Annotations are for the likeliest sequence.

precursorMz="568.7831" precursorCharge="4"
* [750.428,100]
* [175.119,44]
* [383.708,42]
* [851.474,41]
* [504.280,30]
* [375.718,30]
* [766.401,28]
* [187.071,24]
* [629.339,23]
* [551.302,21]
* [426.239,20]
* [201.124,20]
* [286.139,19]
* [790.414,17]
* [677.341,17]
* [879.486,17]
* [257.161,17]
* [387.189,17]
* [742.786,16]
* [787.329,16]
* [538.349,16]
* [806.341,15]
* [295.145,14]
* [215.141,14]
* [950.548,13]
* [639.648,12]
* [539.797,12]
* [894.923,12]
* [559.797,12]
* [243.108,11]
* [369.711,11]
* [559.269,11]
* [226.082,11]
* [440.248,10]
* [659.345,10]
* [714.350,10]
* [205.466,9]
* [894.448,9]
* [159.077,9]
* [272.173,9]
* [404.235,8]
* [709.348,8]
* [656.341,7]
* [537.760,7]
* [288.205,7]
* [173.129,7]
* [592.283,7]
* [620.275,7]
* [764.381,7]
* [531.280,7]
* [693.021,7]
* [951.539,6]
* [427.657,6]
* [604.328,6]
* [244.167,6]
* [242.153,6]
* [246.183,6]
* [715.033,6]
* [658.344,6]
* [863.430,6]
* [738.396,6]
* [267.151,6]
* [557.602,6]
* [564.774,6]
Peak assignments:
* 790.41 = y6
* 677.34 = y16+++
* 639.65 = y15+++
* 894.92 = y14++
* 243.11 = b2
* 226.08 = b2-NH3
* 659.35 = b11-H2O++
* 709.35 = b17+++
* 537.76 = y8++
* 764.38 = y12-NH3++
* 604.33 = y5
* 246.18 = y2
Leading candidate: NQLKEDQDKVHM(ox)WEQTVK
Conf.: highly likely
Alternatives: none
Mods: oxidation on M12
Elemental formula: C97H154N28O33S
Mass error: +3.5 ppm
Explained intensity: 13%
From protein: Structural maintenance of chromosomes protein 1A (SMC1A, Q14683)
Residues: 826-843
Species: Homo sapiens
Residues whose order the peaks leave open: N1-Q2, E5-V10, H11-M12, E14-T16

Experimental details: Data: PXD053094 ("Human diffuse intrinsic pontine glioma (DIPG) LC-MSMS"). This sample is of Homo sapiens origin. Sample details: material: anti-Flag immunoprecipitate from whole-cell lysate; extract: Flag affinity pull-down, SDS-PAGE gel bands. Digestion of the proteins employed trypsin. Which instrument and fragmentation? Q Exactive HF and HCD.